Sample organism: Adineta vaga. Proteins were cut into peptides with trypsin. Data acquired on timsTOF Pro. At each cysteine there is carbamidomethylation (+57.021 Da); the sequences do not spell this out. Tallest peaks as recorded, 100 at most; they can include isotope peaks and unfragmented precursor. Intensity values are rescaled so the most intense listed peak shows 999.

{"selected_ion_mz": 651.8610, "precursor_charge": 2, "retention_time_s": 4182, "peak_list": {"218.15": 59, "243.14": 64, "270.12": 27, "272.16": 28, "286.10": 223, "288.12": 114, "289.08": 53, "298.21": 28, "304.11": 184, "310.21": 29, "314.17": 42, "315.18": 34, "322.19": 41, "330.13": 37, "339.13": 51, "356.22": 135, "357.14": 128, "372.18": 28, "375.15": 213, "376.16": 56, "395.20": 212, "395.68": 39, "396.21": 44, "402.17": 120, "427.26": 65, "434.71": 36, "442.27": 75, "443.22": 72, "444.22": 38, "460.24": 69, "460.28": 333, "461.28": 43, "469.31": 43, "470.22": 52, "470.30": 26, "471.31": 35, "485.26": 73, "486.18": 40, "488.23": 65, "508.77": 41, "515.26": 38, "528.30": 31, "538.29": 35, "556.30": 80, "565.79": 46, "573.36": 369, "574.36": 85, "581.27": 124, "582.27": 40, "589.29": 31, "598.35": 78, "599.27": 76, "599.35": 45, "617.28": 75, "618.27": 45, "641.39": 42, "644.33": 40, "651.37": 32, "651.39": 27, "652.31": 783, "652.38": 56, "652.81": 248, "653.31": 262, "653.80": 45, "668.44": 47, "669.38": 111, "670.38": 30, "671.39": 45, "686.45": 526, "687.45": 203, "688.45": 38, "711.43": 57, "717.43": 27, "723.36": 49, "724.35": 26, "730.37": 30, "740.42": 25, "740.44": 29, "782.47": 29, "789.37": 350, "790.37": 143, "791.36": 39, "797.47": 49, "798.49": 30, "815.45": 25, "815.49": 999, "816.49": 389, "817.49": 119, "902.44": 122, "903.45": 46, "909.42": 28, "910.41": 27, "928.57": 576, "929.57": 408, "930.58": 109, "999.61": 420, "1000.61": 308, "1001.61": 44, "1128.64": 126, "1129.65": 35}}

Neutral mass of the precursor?
1301.707 Da, calculated as (m/z − 1.00728) × 2.

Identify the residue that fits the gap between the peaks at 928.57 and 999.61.
The peaks are 71.04 apart, matching alanine (A) with residue mass 71.04.

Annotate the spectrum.
218.15 (y2) | 460.28 (y4) | 573.36 (y5) | 686.45 (y6) | 815.49 (y7) | 928.57 (y8) | 999.61 (y9) | 1128.64 (y10) | 304.11 (b3) | 375.15 (b4) | 488.23 (b5) | 617.28 (b6) | 730.37 (b7) | 442.27 (y4-H2O) | 668.44 (y6-H2O) | 797.47 (y7-H2O) | 286.10 (b3-H2O) | 357.14 (b4-H2O) | 470.22 (b5-H2O) | 599.27 (b6-H2O) | 460.24 (a5) | 589.29 (a6) | 243.14 (int LE) | 288.12 (int SEA) | 314.17 (int EAL) | 356.22 (int LEL) | 469.31 (int LELI) | 485.26 (int ELIE) | 376.16 (b4+i) | 461.28 (y4+i) | 574.36 (y5+i) | 687.45 (y6+i) | 688.45 (y6+2i) | 816.49 (y7+i) | 817.49 (y7+2i) | 929.57 (y8+i) | 930.58 (y8+2i) | 1000.61 (y9+i) | 1001.61 (y9+2i) | 1129.65 (y10+i)

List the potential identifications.
SSEALELIELAK, probability 99%